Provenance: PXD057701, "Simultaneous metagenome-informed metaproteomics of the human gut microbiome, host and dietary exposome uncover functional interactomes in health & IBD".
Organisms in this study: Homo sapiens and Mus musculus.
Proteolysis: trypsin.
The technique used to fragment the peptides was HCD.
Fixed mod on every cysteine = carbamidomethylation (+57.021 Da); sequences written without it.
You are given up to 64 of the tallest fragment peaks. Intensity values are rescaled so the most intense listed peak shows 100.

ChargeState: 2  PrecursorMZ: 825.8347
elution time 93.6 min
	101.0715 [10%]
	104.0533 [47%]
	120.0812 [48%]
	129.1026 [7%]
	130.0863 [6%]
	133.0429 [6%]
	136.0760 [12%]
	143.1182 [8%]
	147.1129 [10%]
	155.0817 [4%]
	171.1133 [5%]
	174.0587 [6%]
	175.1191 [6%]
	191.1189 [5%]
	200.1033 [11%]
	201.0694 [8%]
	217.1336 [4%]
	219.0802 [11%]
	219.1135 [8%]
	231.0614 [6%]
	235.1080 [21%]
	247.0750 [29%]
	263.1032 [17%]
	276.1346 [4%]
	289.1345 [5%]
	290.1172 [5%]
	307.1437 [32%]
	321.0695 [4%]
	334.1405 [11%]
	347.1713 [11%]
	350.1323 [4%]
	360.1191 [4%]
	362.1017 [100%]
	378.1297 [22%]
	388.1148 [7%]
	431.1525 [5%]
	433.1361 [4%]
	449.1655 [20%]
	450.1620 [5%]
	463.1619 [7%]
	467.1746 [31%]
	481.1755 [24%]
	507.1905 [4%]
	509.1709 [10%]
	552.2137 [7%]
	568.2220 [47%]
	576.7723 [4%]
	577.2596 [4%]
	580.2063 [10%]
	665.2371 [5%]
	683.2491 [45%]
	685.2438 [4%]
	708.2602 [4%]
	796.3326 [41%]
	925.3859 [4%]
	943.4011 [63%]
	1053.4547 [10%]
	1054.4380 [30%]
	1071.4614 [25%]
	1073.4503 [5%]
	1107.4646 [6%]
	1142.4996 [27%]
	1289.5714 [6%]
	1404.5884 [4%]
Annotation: 101.0715 -> imm(Q), 104.0533 -> imm(M), 120.0812 -> imm(F), 129.1026 -> y(1)-H2O, 130.0863 -> y(1)-NH3, 133.0429 -> imm(C(cam)), 147.1129 -> y(1), 191.1189 -> int FA-CO, 200.1033 -> int AQ, 219.0802 -> a(2), 219.1135 -> int FA, 231.0614 -> int DD, 235.1080 -> int DF-CO, 247.0750 -> b(2), 263.1032 -> int DF, 276.1346 -> int QF, 289.1345 -> y(2)-H2O, 290.1172 -> y(2)-NH3, 307.1437 -> y(2), 321.0695 -> int CC, 334.1405 -> int DFA, 347.1713 -> int FAQ, 362.1017 -> b(3), 378.1297 -> int DDF, 449.1655 -> y(3)-H2O, 467.1746 -> y(3), 481.1755 -> a(4), 509.1709 -> b(4), 552.2137 -> a(5), 568.2220 -> y(4), 580.2063 -> b(5), 665.2371 -> y(5)-H2O, 683.2491 -> y(5), 708.2602 -> b(6), 796.3326 -> y(6), 925.3859 -> y(7)-H2O, 943.4011 -> y(7), 1053.4547 -> y(8)-H2O, 1054.4380 -> y(8)-NH3, 1071.4614 -> y(8), 1142.4996 -> y(9), 1289.5714 -> y(10), 1404.5884 -> y(11)
Plausible peptides:
  MDDFAQFLDTCCK, 99%
Mass error: +1.5 ppm
Specificity: one end was not made by the enzyme